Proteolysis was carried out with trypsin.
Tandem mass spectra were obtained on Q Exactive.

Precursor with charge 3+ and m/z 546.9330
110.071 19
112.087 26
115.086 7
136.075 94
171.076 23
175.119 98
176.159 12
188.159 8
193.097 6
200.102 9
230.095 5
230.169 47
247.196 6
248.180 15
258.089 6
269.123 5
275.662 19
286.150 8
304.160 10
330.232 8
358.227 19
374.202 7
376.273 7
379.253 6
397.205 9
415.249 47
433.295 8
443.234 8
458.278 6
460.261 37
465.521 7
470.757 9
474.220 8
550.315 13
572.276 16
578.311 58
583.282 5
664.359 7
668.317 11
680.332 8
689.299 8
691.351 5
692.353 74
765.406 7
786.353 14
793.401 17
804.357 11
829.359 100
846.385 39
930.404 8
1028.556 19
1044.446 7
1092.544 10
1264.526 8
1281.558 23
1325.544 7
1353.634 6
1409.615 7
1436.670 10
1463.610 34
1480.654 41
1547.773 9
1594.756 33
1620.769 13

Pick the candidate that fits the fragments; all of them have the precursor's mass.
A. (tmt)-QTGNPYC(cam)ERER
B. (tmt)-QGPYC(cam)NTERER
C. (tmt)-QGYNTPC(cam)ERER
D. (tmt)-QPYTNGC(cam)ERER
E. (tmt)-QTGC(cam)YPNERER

Choose C, (tmt)-QGYNTPC(cam)ERER.

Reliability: 0.99
Fragment annotation: 112.09 (imm(R-NH3)) | 136.08 (imm(Y)) | 175.12 (y1) | 230.10 (int PC(cam)-CO) | 230.17 (cleaved tag) | 258.09 (int PC(cam)) | 286.15 (y2-H2O) | 304.16 (y2) | 330.23 (a1) | 358.23 (b1) | 415.25 (b2) | 443.23 (y3-NH3) | 460.26 (y3) | 474.22 (y7^2) | 550.32 (a3) | 572.28 (y4-NH3) | 578.31 (b3) | 664.36 (a4) | 668.32 (b9^2) | 692.35 (b4) | 765.41 (a5) | 793.40 (b5) | 829.36 (y6-NH3) | 846.39 (y6) | 930.40 (y7-NH3) | 1044.45 (y8-NH3) | 1264.53 (y10-NH3) | 1281.56 (y10)